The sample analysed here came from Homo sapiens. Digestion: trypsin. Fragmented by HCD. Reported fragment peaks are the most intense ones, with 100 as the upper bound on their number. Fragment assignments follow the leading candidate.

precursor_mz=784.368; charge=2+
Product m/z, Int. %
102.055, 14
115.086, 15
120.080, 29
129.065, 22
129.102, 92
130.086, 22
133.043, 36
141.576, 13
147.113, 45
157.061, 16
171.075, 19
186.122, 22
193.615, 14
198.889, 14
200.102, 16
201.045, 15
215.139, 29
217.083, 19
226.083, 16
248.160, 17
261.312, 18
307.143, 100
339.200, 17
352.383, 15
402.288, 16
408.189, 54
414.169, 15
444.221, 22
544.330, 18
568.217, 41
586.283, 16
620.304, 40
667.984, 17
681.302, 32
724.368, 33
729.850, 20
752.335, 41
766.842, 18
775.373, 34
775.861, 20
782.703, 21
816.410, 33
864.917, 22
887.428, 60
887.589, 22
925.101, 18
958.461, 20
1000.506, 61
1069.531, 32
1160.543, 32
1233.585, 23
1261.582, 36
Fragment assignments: 102.055 Imm-E, 129.102 y1-H2O, 130.086 y1-NH3, 133.043 Imm-C(cam), 147.113 y1, 200.102 b2, 307.143 y2, 408.189 y3, 444.221 b8 2+, 568.217 y4, 586.283 b5, 620.304 y10 2+, 681.302 y5, 752.335 y6, 775.373 precursor-H2O 2+, 775.861 precursor-NH3 2+, 816.410 b7, 887.428 b8, 1000.506 b9, 1160.543 b10, 1261.582 b11
Ranked matches:
- AQETRMVALC[Carbamidomethyl]TC[Carbamidomethyl]K: highly likely, 90%
Mods: carbamidomethylation on C10 and carbamidomethylation on C12 | Monoisotopic mass: 1566.7317 Da | Explained intensity: 58% | Bonds covered: 9 of 12 | Source protein: CDGSH iron-sulfur domain-containing protein 3, mitochondrial (CISD3, P0C7P0) | Taxon: Homo sapiens | Observed mass: 1566.721 Da | Order not fixed by the main ion series: A1-Q2, T4-R5, M6-V7